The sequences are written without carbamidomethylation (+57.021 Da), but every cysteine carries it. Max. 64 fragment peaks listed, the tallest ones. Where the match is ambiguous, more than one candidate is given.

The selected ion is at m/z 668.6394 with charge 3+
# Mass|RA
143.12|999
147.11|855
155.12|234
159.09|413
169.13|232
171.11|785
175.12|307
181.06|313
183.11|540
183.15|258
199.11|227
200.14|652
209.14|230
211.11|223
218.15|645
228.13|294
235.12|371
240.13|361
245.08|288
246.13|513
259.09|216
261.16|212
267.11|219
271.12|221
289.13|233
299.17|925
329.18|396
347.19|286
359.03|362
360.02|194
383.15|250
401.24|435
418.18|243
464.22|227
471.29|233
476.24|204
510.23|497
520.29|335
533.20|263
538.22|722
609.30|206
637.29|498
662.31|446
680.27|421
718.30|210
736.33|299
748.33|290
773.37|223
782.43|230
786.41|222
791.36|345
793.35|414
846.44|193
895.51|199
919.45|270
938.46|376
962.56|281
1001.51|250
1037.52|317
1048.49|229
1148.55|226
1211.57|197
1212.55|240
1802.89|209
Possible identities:
1) CKEDFLYEKEWEEAK (0.99)
PTMs: only the fixed ones
Intensity explained: 31%
Bond coverage: 13 of 14
Taxon: Madurella mycetomatis
Neutral mass: 2002.896 Da
Matched peaks:
- 147.11: y1
- 159.09: immonium W
- 200.14: y2-H2O
- 218.15: y2
- 267.11: b4^2
- 271.12: b2-H2O
- 289.13: b2
- 329.18: y3-H2O
- 347.19: y3
- 418.18: b3
- 476.24: y4
- 533.20: b4
- 662.31: y5
- 680.27: b5
- 791.36: y6
- 793.35: b6
- 919.45: y7
- 1048.49: y8
- 1211.57: y9

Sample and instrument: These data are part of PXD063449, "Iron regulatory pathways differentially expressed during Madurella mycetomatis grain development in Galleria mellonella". Sample from Madurella mycetomatis. Sample conditions: strain: MM55; material: mycelia; treatment: iron limitation; time: 7 days; medium: iron-deplete yeast nitrogen base with glucose and glutamine, pH 6.5; extract: SDS lysate, FASP tryptic digest. Digestion enzyme: trypsin. Acquired on Q Exactive with HCD.